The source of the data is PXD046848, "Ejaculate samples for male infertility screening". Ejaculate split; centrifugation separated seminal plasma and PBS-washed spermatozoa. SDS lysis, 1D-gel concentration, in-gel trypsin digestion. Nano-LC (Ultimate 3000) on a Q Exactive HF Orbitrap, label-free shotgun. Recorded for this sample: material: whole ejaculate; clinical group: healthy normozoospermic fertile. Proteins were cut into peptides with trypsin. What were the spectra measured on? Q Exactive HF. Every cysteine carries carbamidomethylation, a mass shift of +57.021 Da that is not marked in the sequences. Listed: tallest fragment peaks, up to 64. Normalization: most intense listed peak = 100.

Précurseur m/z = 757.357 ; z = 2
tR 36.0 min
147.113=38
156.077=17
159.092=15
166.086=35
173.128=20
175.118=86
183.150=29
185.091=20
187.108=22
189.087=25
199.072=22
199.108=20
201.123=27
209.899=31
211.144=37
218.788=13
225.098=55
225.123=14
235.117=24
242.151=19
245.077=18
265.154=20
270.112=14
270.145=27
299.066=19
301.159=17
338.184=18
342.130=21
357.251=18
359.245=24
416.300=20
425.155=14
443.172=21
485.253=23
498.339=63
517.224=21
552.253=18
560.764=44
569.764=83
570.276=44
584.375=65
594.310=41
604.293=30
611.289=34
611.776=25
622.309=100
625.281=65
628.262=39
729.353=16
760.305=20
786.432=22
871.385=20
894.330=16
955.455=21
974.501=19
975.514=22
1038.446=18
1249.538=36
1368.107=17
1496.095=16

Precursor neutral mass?
(m/z − 1.00728) × 2 = 1512.699 Da.

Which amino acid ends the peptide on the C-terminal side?
Phenylalanine, written F.

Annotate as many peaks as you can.
| m/z | ion |
|---|---|
| 166.086 | y1+ +F |
| 265.154 | y2+ +V |
| 225.098 | b2+ +HS |
| 338.184 | b3+ +L |
| 485.253 | b4+ +F |
| 622.309 | b5+ +H |
| 625.281 | b11++ |
| 604.293 | b5-H2O+ |
| 552.253 | b10-H2O++ |
| 594.310 | a5+ |
| 342.130 | internal PED |

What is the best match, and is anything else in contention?
1. HSLFHPEDTGQVF, 0.99